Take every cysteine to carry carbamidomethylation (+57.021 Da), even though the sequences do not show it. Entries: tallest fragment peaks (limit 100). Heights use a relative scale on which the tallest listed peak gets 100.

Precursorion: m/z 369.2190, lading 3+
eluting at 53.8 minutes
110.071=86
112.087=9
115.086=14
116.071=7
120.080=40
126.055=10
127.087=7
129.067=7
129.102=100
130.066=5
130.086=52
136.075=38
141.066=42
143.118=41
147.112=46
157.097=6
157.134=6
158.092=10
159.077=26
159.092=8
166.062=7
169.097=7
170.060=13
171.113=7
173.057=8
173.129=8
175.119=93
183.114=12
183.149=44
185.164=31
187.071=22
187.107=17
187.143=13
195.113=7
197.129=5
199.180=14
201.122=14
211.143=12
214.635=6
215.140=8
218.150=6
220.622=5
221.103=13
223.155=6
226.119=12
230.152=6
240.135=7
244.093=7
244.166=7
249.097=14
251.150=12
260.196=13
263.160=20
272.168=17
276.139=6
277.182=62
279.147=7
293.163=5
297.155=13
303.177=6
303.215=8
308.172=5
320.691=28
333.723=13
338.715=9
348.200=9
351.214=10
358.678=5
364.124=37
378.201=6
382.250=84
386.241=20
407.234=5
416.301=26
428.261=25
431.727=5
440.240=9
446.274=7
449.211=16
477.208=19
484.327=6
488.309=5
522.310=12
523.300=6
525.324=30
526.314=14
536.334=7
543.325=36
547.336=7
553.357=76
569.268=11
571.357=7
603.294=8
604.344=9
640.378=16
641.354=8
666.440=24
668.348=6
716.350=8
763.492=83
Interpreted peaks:
175.119 y1
303.215 y2
416.301 y3
553.357 y4
277.182 y4++
666.440 y5
333.723 y5++
763.492 y6
382.250 y6++
187.071 b2
244.093 b3
158.092 y1-NH3
536.334 y4-NH3
159.077 a2
348.200 int. PIH
110.071 Imm-H
112.087 Imm-R-NH3
Best match: ADGVPIHLKR
Posterior probability: 99%
Elemental formula: C49H84N16O13
Calculated mass: 1104.6404 Da
Intensity explained: 34%
Source protein: Cytochrome c oxidase subunit 7A2-like, mitochondrial (Cox7a2l, Q99KD6)
Protein's organism: Mus musculus
Observed mass: 1104.635 Da

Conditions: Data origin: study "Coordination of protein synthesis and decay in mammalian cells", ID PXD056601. Sample from Mus musculus. enzyme=trypsin. Setup: Orbitrap Exploris 480, HCD.